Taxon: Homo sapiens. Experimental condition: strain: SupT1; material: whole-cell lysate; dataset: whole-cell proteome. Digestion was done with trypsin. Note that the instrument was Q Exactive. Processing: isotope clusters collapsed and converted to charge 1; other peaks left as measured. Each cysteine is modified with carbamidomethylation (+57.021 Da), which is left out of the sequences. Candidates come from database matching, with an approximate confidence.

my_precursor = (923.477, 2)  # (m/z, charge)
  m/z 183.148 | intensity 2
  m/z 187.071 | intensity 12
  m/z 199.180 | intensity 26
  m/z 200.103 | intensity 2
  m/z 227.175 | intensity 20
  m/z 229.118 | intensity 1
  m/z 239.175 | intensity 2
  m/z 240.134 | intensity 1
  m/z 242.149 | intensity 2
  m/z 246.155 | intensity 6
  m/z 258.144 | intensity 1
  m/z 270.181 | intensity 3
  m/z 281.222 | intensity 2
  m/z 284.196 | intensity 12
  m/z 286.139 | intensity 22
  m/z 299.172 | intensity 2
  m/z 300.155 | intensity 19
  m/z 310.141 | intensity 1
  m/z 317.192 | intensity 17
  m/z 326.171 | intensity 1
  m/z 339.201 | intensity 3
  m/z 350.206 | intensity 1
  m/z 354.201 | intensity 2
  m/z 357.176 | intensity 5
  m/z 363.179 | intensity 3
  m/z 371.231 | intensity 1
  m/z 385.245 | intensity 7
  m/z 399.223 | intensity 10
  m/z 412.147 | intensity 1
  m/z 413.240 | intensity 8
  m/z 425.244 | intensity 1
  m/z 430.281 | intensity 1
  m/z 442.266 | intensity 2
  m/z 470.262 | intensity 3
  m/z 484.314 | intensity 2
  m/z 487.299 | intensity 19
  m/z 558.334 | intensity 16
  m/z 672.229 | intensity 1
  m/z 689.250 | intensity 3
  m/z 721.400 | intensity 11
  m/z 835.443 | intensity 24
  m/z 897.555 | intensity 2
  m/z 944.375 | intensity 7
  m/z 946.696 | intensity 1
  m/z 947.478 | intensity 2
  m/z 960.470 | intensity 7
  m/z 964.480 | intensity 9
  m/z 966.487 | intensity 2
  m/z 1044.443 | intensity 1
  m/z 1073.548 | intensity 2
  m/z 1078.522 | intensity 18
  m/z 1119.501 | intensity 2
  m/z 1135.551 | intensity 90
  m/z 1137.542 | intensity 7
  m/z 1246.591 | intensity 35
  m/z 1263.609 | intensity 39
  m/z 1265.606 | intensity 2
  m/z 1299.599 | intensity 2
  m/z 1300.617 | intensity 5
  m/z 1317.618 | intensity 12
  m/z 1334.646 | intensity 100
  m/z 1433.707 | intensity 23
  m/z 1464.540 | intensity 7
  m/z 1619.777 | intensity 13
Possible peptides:
1) LLGEVAQGNENYAGIAAR: near certain
Modified residues: none; Elemental formula: C79H128N24O27; Explained intensity: 87%; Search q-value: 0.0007; Source protein: Talin-1 (TLN1, Q9Y490); Protein positions: 1105-1122; Observed mass: 1844.939 Da; Peptide ends: one end was not made by the enzyme; Order taken from the database: A17-R18
Peak labels: 1334.646 = y13 | 1135.551 = y11 | 1263.609 = y12 | 1246.591 = y12-NH3 | 199.180 = a2 | 835.443 = y8 | 1433.707 = y14 | 286.139 = internal GEV | 227.175 = b2 | 300.155 = internal LGE | 487.299 = y5 | 1078.522 = y10 | 317.192 = y3 | 558.334 = y6 | 1619.777 = y16 | 187.071 = internal GE | 284.196 = b3 | 1317.618 = y13-NH3 | 721.400 = y7 | 399.223 = internal LGEV | 964.480 = y9 | 413.240 = b4 | 385.245 = a4 | 246.155 = y2 | 357.176 = internal GEVA | 242.149 = internal AGI | 299.172 = internal VAQ | 200.103 = internal AQ | 229.118 = internal EV | 430.281 = y4